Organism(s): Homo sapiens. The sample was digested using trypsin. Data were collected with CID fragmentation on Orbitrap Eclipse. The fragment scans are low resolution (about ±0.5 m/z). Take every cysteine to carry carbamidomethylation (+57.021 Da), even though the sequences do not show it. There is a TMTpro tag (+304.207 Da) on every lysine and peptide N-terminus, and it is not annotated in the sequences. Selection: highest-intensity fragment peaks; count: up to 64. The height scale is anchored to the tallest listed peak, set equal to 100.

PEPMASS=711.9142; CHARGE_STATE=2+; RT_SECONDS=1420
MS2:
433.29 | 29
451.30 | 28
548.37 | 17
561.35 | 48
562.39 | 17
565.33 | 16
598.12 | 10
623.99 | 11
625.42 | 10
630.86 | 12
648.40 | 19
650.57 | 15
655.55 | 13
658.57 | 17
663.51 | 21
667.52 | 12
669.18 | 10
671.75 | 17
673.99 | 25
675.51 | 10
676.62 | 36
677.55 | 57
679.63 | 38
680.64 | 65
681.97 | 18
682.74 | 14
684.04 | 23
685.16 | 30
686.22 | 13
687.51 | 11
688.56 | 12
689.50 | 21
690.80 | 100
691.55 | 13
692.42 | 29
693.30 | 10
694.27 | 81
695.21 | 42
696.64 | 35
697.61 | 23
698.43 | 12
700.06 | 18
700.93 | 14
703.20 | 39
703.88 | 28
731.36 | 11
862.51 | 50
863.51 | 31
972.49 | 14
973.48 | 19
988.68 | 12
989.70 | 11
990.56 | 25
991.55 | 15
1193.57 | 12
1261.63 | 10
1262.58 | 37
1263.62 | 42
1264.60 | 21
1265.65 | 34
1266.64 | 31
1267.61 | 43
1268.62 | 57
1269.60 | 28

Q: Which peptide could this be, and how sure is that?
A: QQPAENK (confidence 0.98)

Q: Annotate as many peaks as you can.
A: b1 = 433.29; y1 = 451.30; y2-NH3 = 548.37; b2 = 561.35; b2 13C = 562.39; y2 = 565.33; y3 = 694.27; y3 13C = 695.21; parent-H2O 2+ = 703.20; y5 = 862.51; y5 13C = 863.51; b6 = 972.49; y6 = 990.56; y6 13C = 991.55

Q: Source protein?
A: Adenylyl cyclase-associated protein 1 (CAP1, Q01518), residues 94 to 100.